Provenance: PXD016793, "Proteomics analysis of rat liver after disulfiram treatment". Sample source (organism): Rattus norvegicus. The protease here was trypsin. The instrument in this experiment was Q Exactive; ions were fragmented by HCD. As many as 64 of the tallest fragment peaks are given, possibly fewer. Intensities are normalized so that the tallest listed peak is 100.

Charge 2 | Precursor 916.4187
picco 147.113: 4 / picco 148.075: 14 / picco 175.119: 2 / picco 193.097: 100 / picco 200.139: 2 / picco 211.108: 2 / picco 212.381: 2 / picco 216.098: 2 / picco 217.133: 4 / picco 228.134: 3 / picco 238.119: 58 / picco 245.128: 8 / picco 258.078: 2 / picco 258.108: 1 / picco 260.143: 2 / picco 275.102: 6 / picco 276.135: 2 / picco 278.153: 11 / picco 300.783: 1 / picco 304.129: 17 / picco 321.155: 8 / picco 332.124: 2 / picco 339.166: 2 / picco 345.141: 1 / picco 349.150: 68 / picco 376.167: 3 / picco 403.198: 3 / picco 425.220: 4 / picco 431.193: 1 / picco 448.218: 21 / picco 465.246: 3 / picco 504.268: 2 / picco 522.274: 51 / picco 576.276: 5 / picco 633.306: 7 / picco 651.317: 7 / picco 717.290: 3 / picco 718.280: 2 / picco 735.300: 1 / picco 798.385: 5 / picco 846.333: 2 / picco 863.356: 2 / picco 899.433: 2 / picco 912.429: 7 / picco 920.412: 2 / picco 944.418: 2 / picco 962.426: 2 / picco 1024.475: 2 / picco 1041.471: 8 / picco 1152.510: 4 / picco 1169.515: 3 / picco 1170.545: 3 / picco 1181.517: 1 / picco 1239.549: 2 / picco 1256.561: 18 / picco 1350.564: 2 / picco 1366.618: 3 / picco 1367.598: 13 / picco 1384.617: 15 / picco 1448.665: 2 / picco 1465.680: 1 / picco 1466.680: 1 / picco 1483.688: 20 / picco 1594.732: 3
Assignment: (+57.02)-YQVQSQENFEPFMK, 65%
Peak assignments: y1 at 147.113, a1 at 193.097, internal QV-CO at 200.139, internal QS at 216.098, internal PF-CO at 217.133, internal QV at 228.134, internal PF at 245.128, internal QE at 258.108, y2-H2O at 260.143, y2 at 278.153, a2 at 321.155, b2-NH3 at 332.124, internal SQE at 345.141, b2 at 349.150, internal PFM at 376.167, y3 at 425.220, b3-NH3 at 431.193, b3 at 448.218, y4 at 522.274, b4 at 576.276, y5-H2O at 633.306, y5 at 651.317, y6 at 798.385, y7 at 912.429, b7 at 920.412, y8 at 1041.471, y9-NH3 at 1152.510, b9 at 1181.517, y10 at 1256.561, y11-H2O at 1366.618, y11-NH3 at 1367.598, y11 at 1384.617, y12-H2O at 1465.680, y12-H2O 13C at 1466.680, y12 at 1483.688, y13-NH3 at 1594.732